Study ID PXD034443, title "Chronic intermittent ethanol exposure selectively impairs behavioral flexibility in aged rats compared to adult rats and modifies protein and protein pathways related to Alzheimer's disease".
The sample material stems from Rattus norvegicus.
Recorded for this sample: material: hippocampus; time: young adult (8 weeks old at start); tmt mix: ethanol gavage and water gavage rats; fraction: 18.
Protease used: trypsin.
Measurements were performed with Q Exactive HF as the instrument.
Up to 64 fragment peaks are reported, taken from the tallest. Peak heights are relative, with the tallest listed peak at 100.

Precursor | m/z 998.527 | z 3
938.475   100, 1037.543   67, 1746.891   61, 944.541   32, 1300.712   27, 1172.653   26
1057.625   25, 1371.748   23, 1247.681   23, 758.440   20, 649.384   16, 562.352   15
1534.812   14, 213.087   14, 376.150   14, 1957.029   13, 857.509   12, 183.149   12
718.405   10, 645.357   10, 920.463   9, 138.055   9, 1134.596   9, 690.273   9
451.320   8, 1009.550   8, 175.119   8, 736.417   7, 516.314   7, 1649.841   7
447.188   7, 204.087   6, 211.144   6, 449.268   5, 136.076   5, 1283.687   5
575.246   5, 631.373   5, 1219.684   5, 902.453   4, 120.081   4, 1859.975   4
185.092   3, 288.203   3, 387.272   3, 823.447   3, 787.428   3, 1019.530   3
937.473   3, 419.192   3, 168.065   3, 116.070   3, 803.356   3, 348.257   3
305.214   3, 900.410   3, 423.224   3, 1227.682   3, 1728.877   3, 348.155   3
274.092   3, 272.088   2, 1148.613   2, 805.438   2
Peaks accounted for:
ion	m/z
y1	175.119
y2	288.203
y3	387.272
y4	516.314
y5	645.357
y6	758.440
y7	857.509
y8	944.541
y9	1057.625
y10	1172.653
y11	1300.712
y12	1371.748
y13	1534.812
y14	1649.841
y15	1746.891
y16	1859.975
y17	1957.029
b2	449.268
b3	562.352
b4	649.384
b5	736.417
b6	823.447
b7	938.475
b8	1037.543
b9	1134.596
b10	1247.681
y11-NH3	1283.687
y15-H2O	1728.877
b4-H2O	631.373
b5-H2O	718.405
b6-H2O	805.438
b7-H2O	920.463
b8-H2O	1019.530
a8	1009.550
a10	1219.684
int(PL-CO)	183.149
int(PD-CO)	185.092
int(PL)	211.144
int(PD)	213.087
int(PDY)	376.150
int(PLPD)	423.224
int(PDYA)	447.188
int(PDYAQ)	575.246
int(PDYAQD)	690.273
immonium Y	136.076
tag ion	305.214
Likeliest peptide: (+304.21)-GSLSSSDVPLPDYAQDLSVIEEVIR, confident, 99%
Mods: a TMTpro tag on the N-terminus
Share of listed intensity explained: 91%
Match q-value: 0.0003
Precursor neutral mass: 2992.559 Da
Stretches of unproven order: G1-S2